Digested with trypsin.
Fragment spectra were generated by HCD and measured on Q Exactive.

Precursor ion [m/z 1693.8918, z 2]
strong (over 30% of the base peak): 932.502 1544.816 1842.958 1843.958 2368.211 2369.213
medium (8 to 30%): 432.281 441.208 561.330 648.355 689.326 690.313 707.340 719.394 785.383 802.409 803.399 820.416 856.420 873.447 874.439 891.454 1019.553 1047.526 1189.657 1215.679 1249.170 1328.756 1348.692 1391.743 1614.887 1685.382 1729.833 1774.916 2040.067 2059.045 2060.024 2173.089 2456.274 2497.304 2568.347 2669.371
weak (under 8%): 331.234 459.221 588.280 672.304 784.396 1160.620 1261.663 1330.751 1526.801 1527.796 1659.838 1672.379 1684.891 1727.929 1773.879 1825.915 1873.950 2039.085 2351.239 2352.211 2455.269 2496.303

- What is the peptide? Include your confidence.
  ATNTAFTLAKPVIGEVNDPVSTIDNVASETLAK, high

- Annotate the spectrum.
  331.234 [y3] | 432.281 [y4] | 441.208 [b5-H2O] | 459.221 [b5] | 561.330 [y5] | 588.280 [b6-H2O] | 648.355 [y6] | 689.326 [b7-H2O] | 690.313 [b7-NH3] | 707.340 [b7] | 719.394 [y7] | 802.409 [b8-H2O] | 803.399 [b8-NH3] | 820.416 [b8] | 873.447 [b9-H2O] | 874.439 [b9-NH3] | 891.454 [b9] | 932.502 [y9] | 1019.553 [b10] | 1047.526 [y10] | 1160.620 [y11] | 1215.679 [b12] | 1261.663 [y12] | 1328.756 [b13] | 1348.692 [y13] | 1526.801 [y15-H2O] | 1527.796 [y15-NH3] | 1544.816 [y15] | 1659.838 [y16] | 1684.891 [parent-H2O 2+] | 1685.382 [parent-NH3 2+] | 1727.929 [b17] | 1773.879 [y17] | 1825.915 [b18-NH3] | 1842.958 [b18] | 1843.958 [b18 13C] | 2039.085 [b20] | 2059.045 [y20] | 2368.211 [y23] | 2369.213 [y23 13C] | 2455.269 [b24] | 2456.274 [b24 13C] | 2496.303 [y24] | 2497.304 [y24 13C]